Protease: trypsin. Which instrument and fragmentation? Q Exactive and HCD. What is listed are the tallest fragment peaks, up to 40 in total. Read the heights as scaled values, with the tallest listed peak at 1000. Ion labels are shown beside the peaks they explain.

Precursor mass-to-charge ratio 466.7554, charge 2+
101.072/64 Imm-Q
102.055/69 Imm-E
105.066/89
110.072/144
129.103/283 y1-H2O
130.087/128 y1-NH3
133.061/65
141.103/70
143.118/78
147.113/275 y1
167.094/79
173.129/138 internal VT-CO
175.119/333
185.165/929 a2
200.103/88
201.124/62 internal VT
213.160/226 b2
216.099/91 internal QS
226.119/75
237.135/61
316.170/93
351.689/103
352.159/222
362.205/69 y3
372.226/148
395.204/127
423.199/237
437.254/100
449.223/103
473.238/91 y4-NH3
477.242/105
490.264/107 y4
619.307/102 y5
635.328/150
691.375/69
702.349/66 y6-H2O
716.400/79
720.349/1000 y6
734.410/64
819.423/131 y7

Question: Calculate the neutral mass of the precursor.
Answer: Neutral mass = 2 × (m/z − 1.00728) = 931.496 Da.

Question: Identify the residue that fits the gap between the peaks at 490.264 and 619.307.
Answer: The distance between the peaks is 129.043, which fits the residue mass of glutamate (E), 129.043.

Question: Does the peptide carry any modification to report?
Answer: No, there is none to report.

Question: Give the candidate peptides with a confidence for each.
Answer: LVTEQQSK
Confidence: 0.99

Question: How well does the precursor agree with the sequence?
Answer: Computed m/z 466.7560, giving -1.3 ppm error.

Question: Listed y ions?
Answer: y1, y3, y4, y5, y6 and y7.

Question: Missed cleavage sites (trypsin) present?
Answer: Zero missed sites.